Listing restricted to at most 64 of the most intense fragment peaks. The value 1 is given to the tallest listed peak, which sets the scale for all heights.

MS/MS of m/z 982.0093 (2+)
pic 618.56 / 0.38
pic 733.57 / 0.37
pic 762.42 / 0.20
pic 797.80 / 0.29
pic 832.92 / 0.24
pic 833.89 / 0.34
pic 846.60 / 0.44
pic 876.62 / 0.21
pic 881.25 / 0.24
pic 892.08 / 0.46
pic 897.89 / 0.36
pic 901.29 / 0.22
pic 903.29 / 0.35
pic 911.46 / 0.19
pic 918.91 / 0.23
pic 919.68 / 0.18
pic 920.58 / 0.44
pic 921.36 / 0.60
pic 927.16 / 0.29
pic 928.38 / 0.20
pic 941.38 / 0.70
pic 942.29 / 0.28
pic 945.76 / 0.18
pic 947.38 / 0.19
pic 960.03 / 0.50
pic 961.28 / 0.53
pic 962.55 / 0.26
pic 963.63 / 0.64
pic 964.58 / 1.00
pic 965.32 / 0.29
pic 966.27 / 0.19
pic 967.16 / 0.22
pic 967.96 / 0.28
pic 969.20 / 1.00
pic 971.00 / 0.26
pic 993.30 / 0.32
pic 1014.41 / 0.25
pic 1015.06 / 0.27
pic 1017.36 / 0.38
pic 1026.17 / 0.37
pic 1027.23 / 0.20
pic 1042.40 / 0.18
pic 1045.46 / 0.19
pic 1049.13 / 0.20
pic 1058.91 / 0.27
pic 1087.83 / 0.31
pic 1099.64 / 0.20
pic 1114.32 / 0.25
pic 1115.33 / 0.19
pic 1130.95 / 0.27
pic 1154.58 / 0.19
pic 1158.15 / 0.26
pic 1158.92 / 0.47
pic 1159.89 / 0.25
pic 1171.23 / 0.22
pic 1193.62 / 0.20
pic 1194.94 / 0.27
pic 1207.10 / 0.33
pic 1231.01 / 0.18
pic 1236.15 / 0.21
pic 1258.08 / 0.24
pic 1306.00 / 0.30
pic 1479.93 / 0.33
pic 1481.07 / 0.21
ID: EQIISSFAQLLDSQVER
Reliability: 0.90
Modifications: none; Calculated mass: 1962.0058 Da; Matched intensity: 17%; Bonds covered: 7 of 16; Neutral mass: 1962.004 Da; Order not shown by the fragments: E1-I4, Q9-L10, S13-R17
Peaks accounted for: 618.56 (y5), 733.57 (y6), 846.60 (y7), 1087.83 (y9), 1158.92 (y10), 1306.00 (y11), 1479.93 (y13), 876.62 (b8), 1231.01 (b11), 1159.89 (y10 M+1), 1481.07 (y13 M+1)

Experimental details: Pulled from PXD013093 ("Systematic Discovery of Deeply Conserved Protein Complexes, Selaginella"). Taxon: Selaginella moellendorffii. Native extract in Tris/NaCl/NP40 buffer; SEC or triple-column ion exchange (PolyWax, PolyWax, PolyCAT) HPLC fractionation; SP3 or ultrafiltration buffer exchange, reduction/alkylation, trypsin digest, C18 desalting; 75 min data-dependent LC-MS/MS on Orbitrap Fusion/Lumos. Cleaved with trypsin. MS/MS acquired on Orbitrap Fusion Lumos. Fragment m/z values are accurate only to about 0.5.